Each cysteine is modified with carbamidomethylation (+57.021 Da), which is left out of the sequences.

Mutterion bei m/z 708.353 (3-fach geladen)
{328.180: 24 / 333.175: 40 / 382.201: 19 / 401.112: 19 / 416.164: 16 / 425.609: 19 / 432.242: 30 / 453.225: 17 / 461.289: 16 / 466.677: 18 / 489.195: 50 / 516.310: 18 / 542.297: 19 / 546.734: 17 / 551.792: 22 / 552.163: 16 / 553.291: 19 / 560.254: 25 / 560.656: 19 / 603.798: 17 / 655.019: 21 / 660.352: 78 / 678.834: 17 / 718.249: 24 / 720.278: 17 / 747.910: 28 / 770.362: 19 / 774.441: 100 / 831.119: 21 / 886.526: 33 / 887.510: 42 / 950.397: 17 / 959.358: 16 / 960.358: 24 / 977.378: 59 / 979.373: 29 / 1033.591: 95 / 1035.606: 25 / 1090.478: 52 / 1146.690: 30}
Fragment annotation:
m/z 333.175: y3 +GEK
m/z 432.242: y4 +V
m/z 660.352: y6 +ID
m/z 886.526: y8 +LL
m/z 1033.591: y9 +F
m/z 1146.690: y10 +I
m/z 560.254: b5
m/z 720.278: b6 +C
m/z 977.378: b8 +QE
m/z 489.195: b8++
m/z 1090.478: b9 +I
m/z 416.164: b7-NH3++
m/z 959.358: b8-H2O
m/z 960.358: b8-NH3
Hits:
#1 NKGEMCQEIFLLIDVGEK 0.90
PTMs: only the fixed ones; Matched intensity: 48%; Cleavages seen: 8 of 17; Source protein: Ly6/PLAUR domain containing 10 (Lypd10, Q810N3); Protein's organism: Mus musculus; Measured neutral mass: 2122.037 Da; Order not shown by the fragments: N1-M5, Q7-E8, I13-D14, G16-K18

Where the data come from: Sample origin: Mus musculus. Conditions of this sample: material: sperm from caudal epididymis; time: 8 weeks old; multiplexed genotypes: Tmem232 knockout and wild type. Proteins were cut into peptides with trypsin. Measured on timsTOF Pro. The peak lists were processed by MaxQuant, which moves fragments of known charge to their 1+ m/z.